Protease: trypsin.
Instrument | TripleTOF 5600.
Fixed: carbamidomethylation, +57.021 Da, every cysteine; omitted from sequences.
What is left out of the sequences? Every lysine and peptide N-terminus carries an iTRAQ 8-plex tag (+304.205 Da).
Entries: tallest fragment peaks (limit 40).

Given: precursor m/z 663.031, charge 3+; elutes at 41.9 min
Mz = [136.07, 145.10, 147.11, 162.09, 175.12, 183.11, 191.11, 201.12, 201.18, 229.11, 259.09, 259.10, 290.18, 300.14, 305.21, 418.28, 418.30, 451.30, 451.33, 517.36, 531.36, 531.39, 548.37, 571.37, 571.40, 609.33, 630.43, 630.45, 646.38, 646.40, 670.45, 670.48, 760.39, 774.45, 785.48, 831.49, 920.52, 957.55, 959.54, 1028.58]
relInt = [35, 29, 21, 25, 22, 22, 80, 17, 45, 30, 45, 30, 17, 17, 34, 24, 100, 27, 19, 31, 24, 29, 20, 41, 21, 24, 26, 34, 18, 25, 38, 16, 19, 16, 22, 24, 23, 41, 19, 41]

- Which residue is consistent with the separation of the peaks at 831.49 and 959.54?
  Observed difference: 128.05. Matching residue: glutamine (Q). Residue mass: 128.06.

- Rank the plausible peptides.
  ILDQGQAGDN(deam)VGLLLR
Chance of being right: 0.99

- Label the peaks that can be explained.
  175.12 [y_1+] | 418.30 [b_1+] | 531.39 [b_2+] | 571.40 [y_5+] | 646.40 [b_3+] | 670.45 [y_6+] | 785.48 [y_7+] | 831.49 [b_5+] | 957.55 [y_9+] | 959.54 [b_6+] | 1028.58 [y_10+]

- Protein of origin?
  Elongation factor Tu (Ahy_B06g080075, A0A444YGW9), residues 325 to 340; number of other genes with the same peptide: 2.

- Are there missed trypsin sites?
  Zero.

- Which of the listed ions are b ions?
  b1, b2, b3, b5 and b6.

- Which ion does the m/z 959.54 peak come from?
  Ion: b_6+. m/z: 959.54. Corresponds to the first 6 residues (ILDQGQ), charge 1+.